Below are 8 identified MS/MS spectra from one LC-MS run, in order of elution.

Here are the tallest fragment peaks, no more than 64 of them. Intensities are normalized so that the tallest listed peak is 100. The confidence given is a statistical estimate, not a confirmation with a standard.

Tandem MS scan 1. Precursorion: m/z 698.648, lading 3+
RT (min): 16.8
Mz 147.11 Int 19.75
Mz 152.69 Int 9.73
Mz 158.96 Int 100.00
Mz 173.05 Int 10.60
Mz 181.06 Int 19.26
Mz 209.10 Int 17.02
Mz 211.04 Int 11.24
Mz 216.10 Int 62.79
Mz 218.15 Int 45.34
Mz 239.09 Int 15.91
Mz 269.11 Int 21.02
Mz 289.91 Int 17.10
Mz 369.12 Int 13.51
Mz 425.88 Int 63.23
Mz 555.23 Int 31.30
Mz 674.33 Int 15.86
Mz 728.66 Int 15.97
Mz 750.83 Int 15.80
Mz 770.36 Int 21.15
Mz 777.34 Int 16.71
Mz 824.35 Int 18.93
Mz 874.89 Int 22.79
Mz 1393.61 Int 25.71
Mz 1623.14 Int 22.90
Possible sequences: {"SQMHAHEQDRAEPETEAK": "good"}
Intensity explained: 31%; From protein: Processing of GAS1 and ALP protein 2 (MMYC01_209766, A0A175VRE6); Protein's organism: Madurella mycetomatis
Peaks accounted for: 147.11 [y1] | 216.10 [b2] | 218.15 [y2] | 555.23 [b5] | 674.33 [y6] | 770.36 [y13++]

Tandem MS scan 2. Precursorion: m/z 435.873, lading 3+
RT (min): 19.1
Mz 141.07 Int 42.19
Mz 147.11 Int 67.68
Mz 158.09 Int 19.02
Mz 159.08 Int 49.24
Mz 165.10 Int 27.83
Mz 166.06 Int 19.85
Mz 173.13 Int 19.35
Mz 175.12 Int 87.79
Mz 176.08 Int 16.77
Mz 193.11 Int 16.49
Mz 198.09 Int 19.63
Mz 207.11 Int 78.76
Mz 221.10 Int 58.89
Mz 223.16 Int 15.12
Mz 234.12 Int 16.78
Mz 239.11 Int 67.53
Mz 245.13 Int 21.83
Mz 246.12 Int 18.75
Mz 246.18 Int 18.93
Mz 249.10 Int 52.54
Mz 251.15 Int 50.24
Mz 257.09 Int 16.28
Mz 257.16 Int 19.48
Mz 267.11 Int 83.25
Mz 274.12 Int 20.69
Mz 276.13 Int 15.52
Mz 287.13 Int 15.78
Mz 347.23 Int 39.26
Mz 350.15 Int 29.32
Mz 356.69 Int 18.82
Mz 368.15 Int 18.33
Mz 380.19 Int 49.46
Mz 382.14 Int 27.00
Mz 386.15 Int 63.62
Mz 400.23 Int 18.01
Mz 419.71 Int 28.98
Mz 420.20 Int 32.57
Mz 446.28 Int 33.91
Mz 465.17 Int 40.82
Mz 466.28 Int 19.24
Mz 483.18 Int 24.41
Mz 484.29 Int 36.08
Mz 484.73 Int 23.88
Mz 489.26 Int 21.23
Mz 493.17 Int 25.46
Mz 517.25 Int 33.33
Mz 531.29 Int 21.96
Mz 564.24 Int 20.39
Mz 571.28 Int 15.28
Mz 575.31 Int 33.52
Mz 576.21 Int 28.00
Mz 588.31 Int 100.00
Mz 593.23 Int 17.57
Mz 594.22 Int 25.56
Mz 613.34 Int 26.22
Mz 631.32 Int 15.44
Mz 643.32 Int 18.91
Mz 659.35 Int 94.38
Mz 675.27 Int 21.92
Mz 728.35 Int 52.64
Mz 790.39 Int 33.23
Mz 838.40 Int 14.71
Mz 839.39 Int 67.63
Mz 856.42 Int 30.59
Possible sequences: {"GTGSFQDEHTVK": "firm"}
Intensity explained: 28%; From protein: Dihydrolipoyl dehydrogenase (MMYC01_204952, A0A175W4E2); Protein's organism: Madurella mycetomatis
Peaks accounted for: 141.07 [b2-H2O] | 147.11 [y1] | 159.08 [b2] | 198.09 [b3-H2O] | 246.18 [y2] | 347.23 [y3] | 382.14 [internal DEH] | 419.71 [y7-H2O++] | 420.20 [y7-NH3++] | 466.28 [y4-H2O] | 483.18 [internal DEHT] | 484.29 [y4] | 613.34 [y5] | 675.27 [b7-H2O] | 728.35 [y6] | 838.40 [y7-H2O] | 839.39 [y7-NH3] | 856.42 [y7]

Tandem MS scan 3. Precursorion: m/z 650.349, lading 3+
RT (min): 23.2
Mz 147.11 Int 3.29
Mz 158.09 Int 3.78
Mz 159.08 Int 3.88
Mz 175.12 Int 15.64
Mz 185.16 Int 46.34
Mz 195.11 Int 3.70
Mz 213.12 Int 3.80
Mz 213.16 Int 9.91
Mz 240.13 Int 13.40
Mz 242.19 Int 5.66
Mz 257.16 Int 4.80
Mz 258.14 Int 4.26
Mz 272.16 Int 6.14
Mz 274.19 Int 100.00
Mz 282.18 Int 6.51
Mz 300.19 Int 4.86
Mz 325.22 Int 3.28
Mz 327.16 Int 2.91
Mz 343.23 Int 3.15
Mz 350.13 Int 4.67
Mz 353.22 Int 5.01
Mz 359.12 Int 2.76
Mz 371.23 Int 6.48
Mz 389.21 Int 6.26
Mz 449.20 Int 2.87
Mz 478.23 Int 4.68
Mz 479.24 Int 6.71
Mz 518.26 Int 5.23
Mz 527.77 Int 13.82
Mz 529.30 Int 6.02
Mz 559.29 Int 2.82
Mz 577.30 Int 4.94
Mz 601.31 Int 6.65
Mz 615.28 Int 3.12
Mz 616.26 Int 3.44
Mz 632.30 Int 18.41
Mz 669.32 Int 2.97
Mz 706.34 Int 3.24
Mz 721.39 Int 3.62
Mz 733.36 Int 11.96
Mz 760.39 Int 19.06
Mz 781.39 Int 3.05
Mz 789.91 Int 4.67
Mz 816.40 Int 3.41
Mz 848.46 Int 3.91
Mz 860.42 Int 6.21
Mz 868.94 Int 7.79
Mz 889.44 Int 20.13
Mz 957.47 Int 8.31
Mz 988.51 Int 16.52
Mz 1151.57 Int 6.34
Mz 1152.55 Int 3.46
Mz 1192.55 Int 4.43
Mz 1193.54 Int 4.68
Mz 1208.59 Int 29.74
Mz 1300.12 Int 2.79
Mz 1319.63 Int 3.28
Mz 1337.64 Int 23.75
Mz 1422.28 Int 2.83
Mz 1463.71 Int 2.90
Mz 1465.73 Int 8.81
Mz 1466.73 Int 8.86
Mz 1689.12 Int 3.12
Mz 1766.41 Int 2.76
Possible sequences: {"LVSAIKEGYVEKNEDVR": "firm"}
Intensity explained: 81%; From protein: 60S ribosomal protein L8 (MMYC01_206760, A0A175VVQ7); Protein's organism: Madurella mycetomatis
Peaks accounted for: 158.09 [y1-NH3] | 159.08 [internal SA] | 175.12 [y1] | 185.16 [a2] | 195.11 [y3++] | 213.16 [b2] | 240.13 [internal KE-H2O] | 242.19 [internal IK] | 257.16 [y2-NH3] | 258.14 [internal KE] | 272.16 [internal SAI] | 274.19 [y2] | 282.18 [b3-H2O] | 300.19 [b3] | 343.23 [a4] | 350.13 [internal EGY] | 353.22 [b4-H2O] | 359.12 [internal NED] | 371.23 [b4] | 389.21 [y3] | 449.20 [internal EGYV] | 478.23 [internal KEGY] | 518.26 [y4] | 615.28 [y5-NH3] | 632.30 [y5] | 669.32 [y11++] | 733.36 [y12++] | 760.39 [y6] | 781.39 [y13-NH3++] | 789.91 [y13++] | 860.42 [y15-NH3++] | 868.94 [y15++] | 889.44 [y7] | 988.51 [y8] | 1151.57 [y9] | 1208.59 [y10] | 1319.63 [y11-H2O] | 1337.64 [y11] | 1465.73 [y12] | 1466.73 [y12 isotope]

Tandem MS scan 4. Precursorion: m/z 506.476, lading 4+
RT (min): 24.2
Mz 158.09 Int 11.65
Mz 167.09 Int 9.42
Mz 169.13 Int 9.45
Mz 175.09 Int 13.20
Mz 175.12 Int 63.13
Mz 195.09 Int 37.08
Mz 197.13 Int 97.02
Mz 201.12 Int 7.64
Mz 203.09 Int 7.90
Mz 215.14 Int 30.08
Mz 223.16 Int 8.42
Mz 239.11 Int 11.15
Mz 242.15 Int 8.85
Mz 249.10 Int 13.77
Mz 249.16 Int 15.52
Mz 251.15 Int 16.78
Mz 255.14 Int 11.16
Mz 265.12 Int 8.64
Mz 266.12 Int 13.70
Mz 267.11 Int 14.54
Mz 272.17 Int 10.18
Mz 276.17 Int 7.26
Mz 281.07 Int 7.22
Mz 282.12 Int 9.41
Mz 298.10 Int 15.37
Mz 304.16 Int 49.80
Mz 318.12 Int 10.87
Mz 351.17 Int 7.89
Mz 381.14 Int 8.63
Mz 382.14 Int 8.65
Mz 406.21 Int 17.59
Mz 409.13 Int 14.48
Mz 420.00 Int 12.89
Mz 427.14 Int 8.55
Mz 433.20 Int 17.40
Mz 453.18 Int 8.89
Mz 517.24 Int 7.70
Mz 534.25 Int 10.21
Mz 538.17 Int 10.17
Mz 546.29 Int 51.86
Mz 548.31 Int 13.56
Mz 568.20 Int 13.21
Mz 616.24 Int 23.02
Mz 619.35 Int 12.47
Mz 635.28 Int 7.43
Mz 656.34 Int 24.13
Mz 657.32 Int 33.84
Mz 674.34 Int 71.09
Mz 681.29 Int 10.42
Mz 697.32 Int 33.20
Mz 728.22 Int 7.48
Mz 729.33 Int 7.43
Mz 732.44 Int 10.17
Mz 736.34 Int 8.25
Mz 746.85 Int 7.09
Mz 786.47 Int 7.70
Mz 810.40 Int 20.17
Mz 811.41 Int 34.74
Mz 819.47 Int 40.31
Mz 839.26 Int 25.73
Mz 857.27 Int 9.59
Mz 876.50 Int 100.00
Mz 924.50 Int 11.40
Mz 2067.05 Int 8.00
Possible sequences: {"EIEC[Carbamidomethyl]HEGEDLHQLEER": "good"}
Intensity explained: 35%; From protein: Phosphoribosylglycinamide formyltransferase (MMYC01_210684, A0A175VPM7); Protein's organism: Madurella mycetomatis
Peaks accounted for: 158.09 [y1-NH3] | 175.12 [y1] | 215.14 [a2] | 304.16 [y2] | 406.21 [y6++] | 409.13 [internal EC[Carbamidomethyl]H-H2O] | 427.14 [internal EC[Carbamidomethyl]H] | 433.20 [y3] | 453.18 [internal HEGE] | 546.29 [y4] | 656.34 [y5-H2O] | 657.32 [y5-NH3] | 674.34 [y5] | 811.41 [y6]
Probable second peptide in the scan: HGSLAYLPR/2 at m/z 507.28, with 195.09 [b2] | 272.17 [y2] | 282.12 [b3] | 548.31 [y4] | 619.35 [y5] | 732.44 [y6] | 819.47 [y7] | 876.50 [y8]

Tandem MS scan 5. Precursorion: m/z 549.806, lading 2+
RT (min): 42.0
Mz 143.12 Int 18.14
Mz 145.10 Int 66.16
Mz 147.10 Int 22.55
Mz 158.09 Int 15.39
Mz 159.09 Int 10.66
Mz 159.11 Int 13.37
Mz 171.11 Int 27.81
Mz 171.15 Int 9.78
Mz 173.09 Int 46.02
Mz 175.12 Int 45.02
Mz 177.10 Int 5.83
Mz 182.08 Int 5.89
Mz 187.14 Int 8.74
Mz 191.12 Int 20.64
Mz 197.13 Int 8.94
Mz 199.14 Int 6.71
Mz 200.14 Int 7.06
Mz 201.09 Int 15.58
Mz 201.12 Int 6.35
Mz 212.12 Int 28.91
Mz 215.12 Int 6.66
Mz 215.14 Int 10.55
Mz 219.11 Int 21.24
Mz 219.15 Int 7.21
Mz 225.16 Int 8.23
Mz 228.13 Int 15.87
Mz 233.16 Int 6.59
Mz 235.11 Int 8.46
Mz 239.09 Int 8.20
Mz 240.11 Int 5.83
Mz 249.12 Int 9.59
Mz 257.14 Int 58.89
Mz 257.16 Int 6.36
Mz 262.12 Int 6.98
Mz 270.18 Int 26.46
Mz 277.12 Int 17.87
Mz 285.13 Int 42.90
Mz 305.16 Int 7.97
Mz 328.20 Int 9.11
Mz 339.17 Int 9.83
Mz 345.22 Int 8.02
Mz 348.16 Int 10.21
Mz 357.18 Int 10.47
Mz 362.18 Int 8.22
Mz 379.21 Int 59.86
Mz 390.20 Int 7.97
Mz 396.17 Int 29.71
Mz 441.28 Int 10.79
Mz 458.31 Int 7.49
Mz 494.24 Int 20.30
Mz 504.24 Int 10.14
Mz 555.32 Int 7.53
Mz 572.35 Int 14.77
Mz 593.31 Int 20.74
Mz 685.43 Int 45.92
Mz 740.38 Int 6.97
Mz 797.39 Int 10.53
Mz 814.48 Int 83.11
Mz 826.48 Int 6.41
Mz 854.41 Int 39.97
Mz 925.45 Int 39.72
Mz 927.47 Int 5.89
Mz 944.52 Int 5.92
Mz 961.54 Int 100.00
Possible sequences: {"HFELNIGIR": "firm"}
Intensity explained: 42%
Peaks accounted for: 158.09 [y1-NH3] | 175.12 [y1] | 257.14 [a2] | 285.13 [b2] | 328.20 [y3-NH3] | 339.17 [internal ELN-H2O] | 345.22 [y3] | 357.18 [internal ELN] | 390.20 [internal FEL] | 396.17 [b3-H2O] | 441.28 [y4-NH3] | 458.31 [y4] | 504.24 [internal FELN] | 555.32 [y5-NH3] | 572.35 [y5] | 685.43 [y6] | 814.48 [y7] | 944.52 [y8-NH3] | 961.54 [y8]

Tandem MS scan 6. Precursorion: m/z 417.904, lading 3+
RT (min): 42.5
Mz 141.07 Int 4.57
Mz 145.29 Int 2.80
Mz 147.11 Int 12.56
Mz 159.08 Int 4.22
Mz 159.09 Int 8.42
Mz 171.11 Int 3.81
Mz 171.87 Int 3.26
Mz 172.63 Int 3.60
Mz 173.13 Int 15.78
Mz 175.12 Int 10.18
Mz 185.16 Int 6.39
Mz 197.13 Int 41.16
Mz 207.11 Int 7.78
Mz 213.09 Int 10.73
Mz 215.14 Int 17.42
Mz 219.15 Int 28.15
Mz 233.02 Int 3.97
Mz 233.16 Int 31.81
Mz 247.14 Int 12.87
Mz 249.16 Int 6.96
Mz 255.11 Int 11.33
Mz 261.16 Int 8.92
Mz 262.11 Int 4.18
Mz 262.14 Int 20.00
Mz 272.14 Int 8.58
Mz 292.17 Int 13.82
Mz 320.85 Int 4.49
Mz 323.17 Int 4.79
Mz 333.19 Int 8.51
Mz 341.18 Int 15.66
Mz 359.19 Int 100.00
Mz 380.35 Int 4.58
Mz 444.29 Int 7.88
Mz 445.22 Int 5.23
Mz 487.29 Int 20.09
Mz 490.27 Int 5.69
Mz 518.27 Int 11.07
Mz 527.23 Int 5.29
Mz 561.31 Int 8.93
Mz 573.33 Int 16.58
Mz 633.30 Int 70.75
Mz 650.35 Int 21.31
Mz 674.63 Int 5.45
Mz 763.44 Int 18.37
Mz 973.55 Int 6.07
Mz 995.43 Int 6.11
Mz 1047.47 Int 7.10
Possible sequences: {"ELVFLYKPDK": "firm"}
Intensity explained: 34%; From protein: Beta-lactamase-like protein (MMYC01_202075, A0A175WB88); Protein's organism: Madurella mycetomatis
Peaks accounted for: 147.11 [y1] | 215.14 [a2] | 262.14 [y2] | 341.18 [y3-H2O] | 359.19 [y3] | 487.29 [y4] | 650.35 [y5] | 763.44 [y6]

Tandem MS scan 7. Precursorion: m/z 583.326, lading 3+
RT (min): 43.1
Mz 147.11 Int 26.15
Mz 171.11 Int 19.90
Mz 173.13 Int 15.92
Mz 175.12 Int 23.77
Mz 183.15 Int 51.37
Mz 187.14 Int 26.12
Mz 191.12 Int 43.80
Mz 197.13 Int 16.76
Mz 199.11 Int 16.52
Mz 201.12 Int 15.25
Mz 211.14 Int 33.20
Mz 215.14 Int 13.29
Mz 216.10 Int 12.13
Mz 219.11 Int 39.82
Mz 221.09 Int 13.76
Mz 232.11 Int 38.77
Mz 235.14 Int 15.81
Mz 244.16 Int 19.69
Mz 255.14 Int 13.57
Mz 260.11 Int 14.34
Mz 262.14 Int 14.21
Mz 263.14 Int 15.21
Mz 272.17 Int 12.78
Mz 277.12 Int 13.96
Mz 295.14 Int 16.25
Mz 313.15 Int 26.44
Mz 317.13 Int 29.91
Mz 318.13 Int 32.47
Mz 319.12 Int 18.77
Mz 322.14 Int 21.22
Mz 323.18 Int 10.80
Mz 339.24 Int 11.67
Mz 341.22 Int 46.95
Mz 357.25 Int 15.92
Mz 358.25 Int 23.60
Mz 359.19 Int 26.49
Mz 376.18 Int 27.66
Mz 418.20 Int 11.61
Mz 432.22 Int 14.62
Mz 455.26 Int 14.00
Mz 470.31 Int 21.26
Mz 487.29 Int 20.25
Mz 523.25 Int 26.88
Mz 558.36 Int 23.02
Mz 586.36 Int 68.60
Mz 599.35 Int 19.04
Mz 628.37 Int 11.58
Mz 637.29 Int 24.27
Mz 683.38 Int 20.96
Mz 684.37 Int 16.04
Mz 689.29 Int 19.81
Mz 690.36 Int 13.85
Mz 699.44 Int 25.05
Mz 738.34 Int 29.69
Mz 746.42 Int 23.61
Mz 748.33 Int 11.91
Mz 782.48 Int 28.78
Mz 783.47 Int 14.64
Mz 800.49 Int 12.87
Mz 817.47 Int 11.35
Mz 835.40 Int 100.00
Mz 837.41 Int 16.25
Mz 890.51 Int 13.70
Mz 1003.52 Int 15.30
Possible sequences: {"KVTSAVITIPTNFNDK": "firm"}
Intensity explained: 44%; From protein: Ribosome-associated complex subunit SSZ1 (MMYC01_204922, A0A175W4I8); Protein's organism: Madurella mycetomatis
Peaks accounted for: 147.11 [y1] | 211.14 [b2-NH3] | 235.14 [b5-H2O++] | 262.14 [y2] | 295.14 [internal PTN-H2O] | 313.15 [internal PTN] | 341.22 [b7-H2O++] | 359.19 [internal VTSA] | 376.18 [y3] | 418.20 [y7++] | 487.29 [b5] | 523.25 [y4] | 558.36 [a6] | 586.36 [b6] | 637.29 [y5] | 689.29 [internal PTNFND] | 699.44 [b7] | 738.34 [y6] | 782.48 [b8-H2O] | 783.47 [b8-NH3] | 800.49 [b8] | 835.40 [y7]

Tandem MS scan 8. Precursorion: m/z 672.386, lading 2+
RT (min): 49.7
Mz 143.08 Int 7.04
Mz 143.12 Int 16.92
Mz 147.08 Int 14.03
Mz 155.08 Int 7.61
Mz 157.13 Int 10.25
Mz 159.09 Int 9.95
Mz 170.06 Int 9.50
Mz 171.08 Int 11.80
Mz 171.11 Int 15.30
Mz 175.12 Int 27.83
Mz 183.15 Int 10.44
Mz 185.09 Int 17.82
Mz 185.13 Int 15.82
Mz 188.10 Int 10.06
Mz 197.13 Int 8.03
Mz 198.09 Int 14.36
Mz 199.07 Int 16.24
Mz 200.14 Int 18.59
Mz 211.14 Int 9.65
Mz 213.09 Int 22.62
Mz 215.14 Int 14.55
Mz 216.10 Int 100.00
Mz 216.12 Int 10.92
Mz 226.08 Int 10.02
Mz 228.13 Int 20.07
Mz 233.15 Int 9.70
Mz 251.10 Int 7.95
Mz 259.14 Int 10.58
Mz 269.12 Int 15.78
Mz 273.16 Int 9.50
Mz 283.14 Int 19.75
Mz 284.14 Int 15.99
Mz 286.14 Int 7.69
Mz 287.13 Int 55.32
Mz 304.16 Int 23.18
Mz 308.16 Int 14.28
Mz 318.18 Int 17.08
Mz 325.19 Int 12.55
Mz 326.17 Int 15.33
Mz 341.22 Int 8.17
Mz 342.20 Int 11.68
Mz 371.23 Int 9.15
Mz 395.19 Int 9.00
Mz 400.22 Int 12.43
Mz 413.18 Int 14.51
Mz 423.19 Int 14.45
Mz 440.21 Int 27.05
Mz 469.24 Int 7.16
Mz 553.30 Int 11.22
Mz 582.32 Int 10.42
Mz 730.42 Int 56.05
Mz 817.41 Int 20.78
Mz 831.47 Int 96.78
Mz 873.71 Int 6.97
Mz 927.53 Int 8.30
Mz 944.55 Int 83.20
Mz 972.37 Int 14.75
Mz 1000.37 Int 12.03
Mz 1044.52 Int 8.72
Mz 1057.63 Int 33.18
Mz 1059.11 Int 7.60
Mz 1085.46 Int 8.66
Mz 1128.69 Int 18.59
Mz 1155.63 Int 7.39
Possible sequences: {"NTALITGGTGLLGR": "good"}
Intensity explained: 55%; From protein: Methionine adenosyltransferase 2 subunit beta (MMYC01_203642, A0A175W5K4); Protein's organism: Madurella mycetomatis
Peaks accounted for: 143.12 [internal GL-CO] | 157.13 [internal AL-CO] | 171.11 [internal GL] | 175.12 [y1] | 185.13 [internal AL] | 188.10 [a2] | 197.13 [internal IT-H2O] | 198.09 [b2-H2O] | 199.07 [b2-NH3] | 215.14 [internal IT] | 216.10 [b2] | 259.14 [a3] | 269.12 [b3-H2O] | 287.13 [b3] | 341.22 [internal GLLG] | 400.22 [b4] | 730.42 [y8] | 831.47 [y9] | 927.53 [y10-NH3] | 944.55 [y10] | 1057.63 [y11] | 1128.69 [y12]

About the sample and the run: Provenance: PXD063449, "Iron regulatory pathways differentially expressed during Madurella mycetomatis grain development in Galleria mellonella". This sample is of Madurella mycetomatis origin. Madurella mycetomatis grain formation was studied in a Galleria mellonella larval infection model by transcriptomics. Sample details: strain: MM55; material: mycelia; treatment: iron limitation; time: 7 days; medium: iron-deplete yeast nitrogen base with glucose and glutamine, pH 6.5; extract: SDS lysate, FASP tryptic digest. Digested with trypsin. Precursors were fragmented using HCD; instrument: Q Exactive.